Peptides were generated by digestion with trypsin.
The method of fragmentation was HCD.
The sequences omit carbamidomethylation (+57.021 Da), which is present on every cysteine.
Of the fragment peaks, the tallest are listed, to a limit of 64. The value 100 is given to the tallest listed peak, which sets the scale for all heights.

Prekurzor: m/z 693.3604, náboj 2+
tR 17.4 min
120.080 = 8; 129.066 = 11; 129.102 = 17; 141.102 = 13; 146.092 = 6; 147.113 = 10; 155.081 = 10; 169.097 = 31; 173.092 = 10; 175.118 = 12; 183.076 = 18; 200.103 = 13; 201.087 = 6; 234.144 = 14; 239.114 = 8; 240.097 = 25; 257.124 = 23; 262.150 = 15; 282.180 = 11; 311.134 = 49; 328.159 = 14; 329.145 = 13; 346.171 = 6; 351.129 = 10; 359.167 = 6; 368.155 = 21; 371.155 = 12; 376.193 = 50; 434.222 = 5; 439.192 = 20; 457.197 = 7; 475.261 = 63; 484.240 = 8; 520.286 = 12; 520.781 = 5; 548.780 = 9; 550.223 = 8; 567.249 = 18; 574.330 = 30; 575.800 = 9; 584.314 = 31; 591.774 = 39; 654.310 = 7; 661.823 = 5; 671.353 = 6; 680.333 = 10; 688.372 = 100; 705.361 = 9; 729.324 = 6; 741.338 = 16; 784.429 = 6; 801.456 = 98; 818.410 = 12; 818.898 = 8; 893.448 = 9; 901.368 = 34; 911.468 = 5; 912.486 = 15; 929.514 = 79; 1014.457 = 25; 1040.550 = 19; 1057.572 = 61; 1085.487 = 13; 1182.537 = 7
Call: EAQQQLNVVNSR (99%)
Mods: none
Elemental formula: C56H96N20O21
Precursor mass error: +0.3 ppm
Share of listed intensity explained: 64%
Bond coverage: 10 of 11
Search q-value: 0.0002
Precursor neutral mass: 1384.706 Da
Assigned peaks:
173.09 → a2
175.12 → y1
183.08 → b2-H2O
200.10 → int. AQ
201.09 → b2
257.12 → int. QQ
262.15 → y2
311.13 → b3-H2O
328.16 → int. AQQ
329.15 → b3
359.17 → y3-NH3
376.19 → y3
439.19 → b4-H2O
475.26 → y4
520.29 → y9-H2O 2+
520.78 → y9-NH3 2+
567.25 → b5-H2O
574.33 → y5
584.31 → y10-H2O 2+
680.33 → b6-H2O
688.37 → y6
784.43 → y7-NH3
801.46 → y7
893.45 → b8-H2O
912.49 → y8-NH3
929.51 → y8
1040.55 → y9-NH3
1057.57 → y9